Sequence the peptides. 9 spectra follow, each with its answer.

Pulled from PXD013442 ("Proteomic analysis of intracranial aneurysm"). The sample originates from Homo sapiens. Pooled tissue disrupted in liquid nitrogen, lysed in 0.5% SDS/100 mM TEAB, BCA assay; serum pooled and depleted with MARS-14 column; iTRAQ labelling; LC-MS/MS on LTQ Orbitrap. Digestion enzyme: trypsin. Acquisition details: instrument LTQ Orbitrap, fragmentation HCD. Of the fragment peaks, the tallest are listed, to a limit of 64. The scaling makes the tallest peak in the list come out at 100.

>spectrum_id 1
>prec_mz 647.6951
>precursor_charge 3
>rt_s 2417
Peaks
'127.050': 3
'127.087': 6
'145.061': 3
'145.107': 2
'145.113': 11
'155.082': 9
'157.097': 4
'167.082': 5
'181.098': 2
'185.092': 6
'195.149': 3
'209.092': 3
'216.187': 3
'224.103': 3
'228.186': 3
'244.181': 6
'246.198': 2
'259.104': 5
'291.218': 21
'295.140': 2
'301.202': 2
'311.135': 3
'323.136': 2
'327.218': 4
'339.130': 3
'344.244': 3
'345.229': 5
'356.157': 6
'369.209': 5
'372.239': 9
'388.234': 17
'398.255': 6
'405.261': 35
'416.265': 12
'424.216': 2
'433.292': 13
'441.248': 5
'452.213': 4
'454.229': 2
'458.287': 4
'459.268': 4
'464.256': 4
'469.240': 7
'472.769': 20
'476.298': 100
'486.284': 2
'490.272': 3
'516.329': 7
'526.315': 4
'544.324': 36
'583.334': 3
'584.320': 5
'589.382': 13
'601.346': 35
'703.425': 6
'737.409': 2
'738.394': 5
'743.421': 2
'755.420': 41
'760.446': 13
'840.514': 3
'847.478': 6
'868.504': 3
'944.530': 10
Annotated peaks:
| m/z | ion |
|---|---|
| 127.050 | int. SG-18 |
| 127.087 | int. GP-28 |
| 145.061 | int. SG |
| 155.082 | int. GP |
| 157.097 | int. PS-28 |
| 167.082 | int. PS-18 |
| 185.092 | int. PS |
| 216.187 | a1 |
| 244.181 | b1 |
| 259.104 | int. SGN |
| 291.218 | y1 |
| 327.218 | b2-18 |
| 345.229 | b2 |
| 356.157 | int. PSGN |
| 388.234 | y2-17 |
| 398.255 | b3-18 |
| 405.261 | y2 |
| 416.265 | b3 |
| 458.287 | y3-18 |
| 459.268 | y3-17 |
| 464.256 | y8-17^2+ |
| 469.240 | int. PSGNI |
| 472.769 | y8^2+ |
| 476.298 | y3 |
| 516.329 | a4 |
| 526.315 | b4-18 |
| 544.324 | b4 |
| 583.334 | b5-18 |
| 584.320 | b5-17 |
| 589.382 | y4 |
| 601.346 | b5 |
| 703.425 | y5 |
| 737.409 | b7-18 |
| 738.394 | b7-17 |
| 743.421 | y6-17 |
| 755.420 | b7 |
| 760.446 | y6 |
| 840.514 | a8 |
| 847.478 | y7 |
| 868.504 | b8 |
| 944.530 | y8 |
ID: [+144.1021]-VTAQGPGLEPSGNIANK[+144.1021]
Chance of being right: 0.99
Measured neutral mass: 1940.063 Da

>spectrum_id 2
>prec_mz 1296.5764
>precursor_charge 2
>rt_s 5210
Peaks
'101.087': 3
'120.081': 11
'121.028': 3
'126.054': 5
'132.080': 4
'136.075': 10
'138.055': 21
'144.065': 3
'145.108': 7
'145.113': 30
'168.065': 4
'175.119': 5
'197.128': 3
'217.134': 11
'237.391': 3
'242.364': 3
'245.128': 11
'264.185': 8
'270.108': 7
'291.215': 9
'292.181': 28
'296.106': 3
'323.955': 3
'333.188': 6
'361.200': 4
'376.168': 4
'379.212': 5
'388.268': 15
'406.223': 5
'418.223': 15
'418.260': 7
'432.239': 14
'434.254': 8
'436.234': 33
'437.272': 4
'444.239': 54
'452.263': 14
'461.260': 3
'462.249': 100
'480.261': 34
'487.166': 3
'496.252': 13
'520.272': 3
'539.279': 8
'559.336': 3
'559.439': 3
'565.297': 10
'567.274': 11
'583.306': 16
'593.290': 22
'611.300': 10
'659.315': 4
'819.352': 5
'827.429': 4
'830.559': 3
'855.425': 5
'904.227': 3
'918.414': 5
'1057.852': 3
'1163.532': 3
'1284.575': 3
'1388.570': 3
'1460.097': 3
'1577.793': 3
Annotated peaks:
| m/z | ion |
|---|---|
| 120.081 | imm(F) |
| 136.075 | imm(Y) |
| 175.119 | y1 |
| 245.128 | y2-17 |
| 264.185 | a1 |
| 270.108 | int. PGD |
| 292.181 | b1 |
| 333.188 | y3 |
| 361.200 | b2-18 |
| 376.168 | int. MPF |
| 379.212 | b2 |
| 452.263 | a3 |
| 462.249 | b3-18 |
| 480.261 | b3 |
| 487.166 | int. C[+57.0215]YY |
| 496.252 | y4 |
| 583.306 | a4 |
| 593.290 | b4-18 |
| 611.300 | b4 |
| 659.315 | y5 |
| 819.352 | y6 |
| 827.429 | a6 |
| 855.425 | b6 |
| 918.414 | y7 |
ID: [+144.1021]-FSTMPFLYC[+57.0215]NPGDVC[+57.0215]YYASR
Chance of being right: 0.99
Measured neutral mass: 2591.138 Da

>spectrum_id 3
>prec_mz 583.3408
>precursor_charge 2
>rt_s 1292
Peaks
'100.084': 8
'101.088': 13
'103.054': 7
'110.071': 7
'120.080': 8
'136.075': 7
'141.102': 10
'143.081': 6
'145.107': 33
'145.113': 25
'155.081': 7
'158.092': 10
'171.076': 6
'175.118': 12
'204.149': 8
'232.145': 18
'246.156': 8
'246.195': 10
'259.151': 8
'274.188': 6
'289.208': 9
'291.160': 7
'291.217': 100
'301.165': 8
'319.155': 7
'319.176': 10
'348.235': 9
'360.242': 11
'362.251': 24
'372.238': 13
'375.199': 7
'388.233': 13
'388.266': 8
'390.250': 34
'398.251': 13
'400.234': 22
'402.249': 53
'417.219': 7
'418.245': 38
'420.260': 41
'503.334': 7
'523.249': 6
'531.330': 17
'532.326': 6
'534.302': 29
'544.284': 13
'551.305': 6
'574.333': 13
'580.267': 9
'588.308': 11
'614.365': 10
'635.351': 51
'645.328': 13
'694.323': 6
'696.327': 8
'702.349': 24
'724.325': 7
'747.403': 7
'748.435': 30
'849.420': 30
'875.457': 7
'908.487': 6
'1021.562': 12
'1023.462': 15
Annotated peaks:
| m/z | ion |
|---|---|
| 204.149 | a1 |
| 232.145 | b1 |
| 274.188 | y1-17 |
| 291.217 | y1 |
| 301.165 | b2-18 |
| 319.176 | b2 |
| 390.250 | a3 |
| 400.234 | b3-18 |
| 402.249 | y2-18 |
| 418.245 | b3 |
| 420.260 | y2 |
| 503.334 | a4 |
| 531.330 | b4 |
| 534.302 | y3 |
| 574.333 | parent-18^2+ |
| 614.365 | b5-18 |
| 635.351 | y4 |
| 748.435 | y5 |
| 875.457 | b7 |
ID: [+144.1021]-SSVLTNEK[+144.1021]
Chance of being right: 0.90
Measured neutral mass: 1164.667 Da

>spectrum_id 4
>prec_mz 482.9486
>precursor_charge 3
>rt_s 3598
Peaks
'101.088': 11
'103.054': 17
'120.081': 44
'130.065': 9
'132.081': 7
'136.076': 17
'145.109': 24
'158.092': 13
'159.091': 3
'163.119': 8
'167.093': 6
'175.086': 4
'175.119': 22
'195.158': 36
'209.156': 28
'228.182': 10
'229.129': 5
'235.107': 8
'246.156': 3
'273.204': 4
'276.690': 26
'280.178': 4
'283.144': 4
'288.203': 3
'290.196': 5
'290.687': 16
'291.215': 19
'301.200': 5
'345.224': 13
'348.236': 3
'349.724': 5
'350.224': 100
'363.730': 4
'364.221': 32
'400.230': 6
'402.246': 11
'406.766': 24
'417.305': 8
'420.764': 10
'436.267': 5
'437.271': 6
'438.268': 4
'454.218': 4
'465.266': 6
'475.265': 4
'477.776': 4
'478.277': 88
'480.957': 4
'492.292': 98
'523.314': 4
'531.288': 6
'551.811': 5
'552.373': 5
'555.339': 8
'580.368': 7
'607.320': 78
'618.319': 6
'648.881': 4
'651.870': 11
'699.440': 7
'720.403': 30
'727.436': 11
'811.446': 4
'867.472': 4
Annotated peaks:
| m/z | ion |
|---|---|
| 120.081 | imm(F) |
| 136.076 | imm(Y) |
| 145.109 | cleaved tag |
| 158.092 | y1-17 |
| 175.119 | y1 |
| 209.156 | b1^2+ |
| 229.129 | y2-17 |
| 246.156 | y2 |
| 290.687 | b2^2+ |
| 345.224 | y3 |
| 364.221 | b3^2+ |
| 417.305 | b1 |
| 420.764 | b4^2+ |
| 475.265 | y4-17 |
| 478.277 | b5^2+ |
| 492.292 | y4 |
| 551.811 | b6^2+ |
| 552.373 | a2 |
| 580.368 | b2 |
| 607.320 | y5 |
| 699.440 | a3 |
| 720.403 | y6 |
| 727.436 | b3 |
| 867.472 | y7 |
ID: [+144.1021]-K[+144.1021]YFIDFVAR
Chance of being right: 0.99
Measured neutral mass: 1445.824 Da

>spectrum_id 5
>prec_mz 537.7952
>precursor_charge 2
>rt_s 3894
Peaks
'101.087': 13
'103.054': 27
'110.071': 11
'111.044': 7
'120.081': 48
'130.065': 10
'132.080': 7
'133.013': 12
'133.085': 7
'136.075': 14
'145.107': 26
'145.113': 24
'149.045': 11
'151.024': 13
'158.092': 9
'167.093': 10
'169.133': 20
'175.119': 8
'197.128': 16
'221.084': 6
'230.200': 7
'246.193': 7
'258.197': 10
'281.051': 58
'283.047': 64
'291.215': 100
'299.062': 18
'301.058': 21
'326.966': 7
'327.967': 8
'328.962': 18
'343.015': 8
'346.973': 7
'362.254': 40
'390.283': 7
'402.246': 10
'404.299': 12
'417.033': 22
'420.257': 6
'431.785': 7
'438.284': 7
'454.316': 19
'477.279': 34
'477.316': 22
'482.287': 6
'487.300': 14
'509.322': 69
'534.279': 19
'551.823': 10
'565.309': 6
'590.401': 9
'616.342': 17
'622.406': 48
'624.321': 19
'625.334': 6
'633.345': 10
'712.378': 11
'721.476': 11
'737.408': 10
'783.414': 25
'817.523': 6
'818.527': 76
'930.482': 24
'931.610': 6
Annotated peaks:
| m/z | ion |
|---|---|
| 120.081 | imm(F) |
| 136.075 | imm(Y) |
| 158.092 | y1-17 |
| 175.119 | y1 |
| 482.287 | a3 |
| 565.309 | y4 |
| 624.321 | b4 |
| 712.378 | y5 |
| 737.408 | b5 |
| 783.414 | y6 |
ID: [+144.1021]-FAFNLYR
Chance of being right: 0.90
Measured neutral mass: 1073.576 Da

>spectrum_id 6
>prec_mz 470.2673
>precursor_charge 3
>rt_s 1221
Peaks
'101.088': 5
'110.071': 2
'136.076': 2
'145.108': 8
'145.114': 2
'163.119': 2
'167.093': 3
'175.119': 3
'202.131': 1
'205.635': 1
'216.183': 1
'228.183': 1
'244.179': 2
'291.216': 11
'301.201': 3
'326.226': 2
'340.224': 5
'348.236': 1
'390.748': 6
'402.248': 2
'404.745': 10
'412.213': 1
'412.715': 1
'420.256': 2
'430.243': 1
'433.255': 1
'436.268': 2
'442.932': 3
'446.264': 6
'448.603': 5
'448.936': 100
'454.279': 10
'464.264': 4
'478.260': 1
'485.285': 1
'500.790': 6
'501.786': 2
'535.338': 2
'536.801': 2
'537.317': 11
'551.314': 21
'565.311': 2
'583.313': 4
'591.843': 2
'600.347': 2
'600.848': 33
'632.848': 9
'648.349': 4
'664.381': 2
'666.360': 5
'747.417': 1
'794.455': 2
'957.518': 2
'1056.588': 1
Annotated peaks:
| m/z | ion |
|---|---|
| 136.076 | imm(Y) |
| 145.108 | cleaved tag |
| 216.183 | a1 |
| 244.179 | b1 |
| 291.216 | y1 |
| 340.224 | b3^2+ |
| 404.745 | b4^2+ |
| 436.268 | y2-18 |
| 448.936 | parent-64^3+ |
| 454.279 | y2 |
| 464.264 | parent-18^3+ |
| 478.260 | b5^2+ |
| 501.786 | y5^2+ |
| 537.317 | y3-64 |
| 551.314 | y6-64^2+ |
| 583.313 | y6^2+ |
| 666.360 | y4-64 |
ID: [+144.1021]-VYK[+144.1021]EM[+15.9949]YK[+144.1021]
Chance of being right: 0.99
Measured neutral mass: 1407.780 Da

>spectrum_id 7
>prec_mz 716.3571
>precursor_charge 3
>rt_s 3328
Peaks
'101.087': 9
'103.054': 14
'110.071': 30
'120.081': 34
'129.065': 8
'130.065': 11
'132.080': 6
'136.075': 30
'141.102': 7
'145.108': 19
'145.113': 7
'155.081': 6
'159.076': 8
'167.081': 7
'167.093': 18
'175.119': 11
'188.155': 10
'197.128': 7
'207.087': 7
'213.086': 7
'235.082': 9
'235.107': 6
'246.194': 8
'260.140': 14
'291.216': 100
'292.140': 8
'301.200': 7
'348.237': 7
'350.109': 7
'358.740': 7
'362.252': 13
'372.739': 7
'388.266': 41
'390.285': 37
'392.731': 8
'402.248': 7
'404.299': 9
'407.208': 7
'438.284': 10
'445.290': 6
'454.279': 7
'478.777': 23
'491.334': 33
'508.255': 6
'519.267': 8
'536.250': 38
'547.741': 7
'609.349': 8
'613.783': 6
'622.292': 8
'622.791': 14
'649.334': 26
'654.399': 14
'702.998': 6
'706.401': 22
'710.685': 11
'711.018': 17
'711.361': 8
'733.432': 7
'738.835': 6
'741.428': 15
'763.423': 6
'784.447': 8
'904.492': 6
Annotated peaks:
| m/z | ion |
|---|---|
| 110.071 | imm(H) |
| 120.081 | imm(F) |
| 136.075 | imm(Y) |
| 260.140 | b1 |
| 291.216 | y1 |
| 390.285 | y2 |
| 407.208 | b2 |
| 491.334 | y3 |
| 508.255 | a3 |
| 536.250 | b3 |
| 613.783 | b9-17^2+ |
| 622.292 | b9^2+ |
| 649.334 | b4 |
| 654.399 | y4 |
| 710.685 | parent-17^3+ |
| 711.018 | parent-17^3+ isotope |
| 741.428 | y5 |
| 904.492 | y6 |
ID: [+144.1021]-DFEIIDNHDYSYTVK[+144.1021]
Chance of being right: 0.99
Measured neutral mass: 2146.049 Da

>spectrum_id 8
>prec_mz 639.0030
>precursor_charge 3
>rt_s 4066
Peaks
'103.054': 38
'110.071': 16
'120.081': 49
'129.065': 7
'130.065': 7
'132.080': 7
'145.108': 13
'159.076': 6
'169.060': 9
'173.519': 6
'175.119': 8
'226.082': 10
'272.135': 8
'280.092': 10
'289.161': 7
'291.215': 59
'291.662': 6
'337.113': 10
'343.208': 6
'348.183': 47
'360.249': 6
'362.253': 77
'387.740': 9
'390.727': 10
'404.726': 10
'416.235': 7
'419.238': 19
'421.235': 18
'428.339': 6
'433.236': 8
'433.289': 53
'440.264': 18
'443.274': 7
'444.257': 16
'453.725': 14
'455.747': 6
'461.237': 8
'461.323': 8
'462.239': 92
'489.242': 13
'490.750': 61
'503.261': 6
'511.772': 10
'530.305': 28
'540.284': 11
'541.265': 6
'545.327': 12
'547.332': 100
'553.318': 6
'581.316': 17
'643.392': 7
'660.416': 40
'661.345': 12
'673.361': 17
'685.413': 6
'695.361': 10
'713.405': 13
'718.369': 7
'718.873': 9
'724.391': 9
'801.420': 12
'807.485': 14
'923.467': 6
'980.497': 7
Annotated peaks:
| m/z | ion |
|---|---|
| 145.108 | cleaved tag |
| 175.119 | y1 |
| 272.135 | y2-17 |
| 289.161 | y2 |
| 291.662 | b4-18^2+ |
| 416.235 | b2 |
| 421.235 | b6^2+ |
| 489.242 | y4 |
| 673.361 | y6 |
| 685.413 | a5 |
| 713.405 | b5 |
| 801.420 | y7 |
ID: [+144.1021]-RDSPIQC[+57.0215]IQAIAENR
Chance of being right: 0.90
Measured neutral mass: 1913.987 Da

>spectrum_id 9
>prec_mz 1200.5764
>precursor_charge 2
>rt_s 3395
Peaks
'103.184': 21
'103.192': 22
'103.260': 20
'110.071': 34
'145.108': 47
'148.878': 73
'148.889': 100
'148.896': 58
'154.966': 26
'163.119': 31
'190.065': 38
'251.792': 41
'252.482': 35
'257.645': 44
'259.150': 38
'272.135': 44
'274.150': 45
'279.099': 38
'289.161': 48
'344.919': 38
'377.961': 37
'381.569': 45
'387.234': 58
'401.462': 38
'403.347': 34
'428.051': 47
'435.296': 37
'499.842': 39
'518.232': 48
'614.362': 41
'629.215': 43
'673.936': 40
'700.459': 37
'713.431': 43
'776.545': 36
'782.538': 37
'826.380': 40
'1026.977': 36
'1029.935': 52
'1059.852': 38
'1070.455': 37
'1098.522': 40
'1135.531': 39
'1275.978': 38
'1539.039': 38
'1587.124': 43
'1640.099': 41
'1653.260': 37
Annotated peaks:
| m/z | ion |
|---|---|
| 110.071 | imm(H) |
| 145.108 | cleaved tag |
| 272.135 | y2-17 |
| 274.150 | b1 |
| 289.161 | y2 |
| 387.234 | b2 |
| 518.232 | y4 |
| 614.362 | b4 |
| 713.431 | b5 |
ID: [+144.1021]-EIINVGHSFHVNFEDNDNR
Chance of being right: 0.90
Measured neutral mass: 2399.138 Da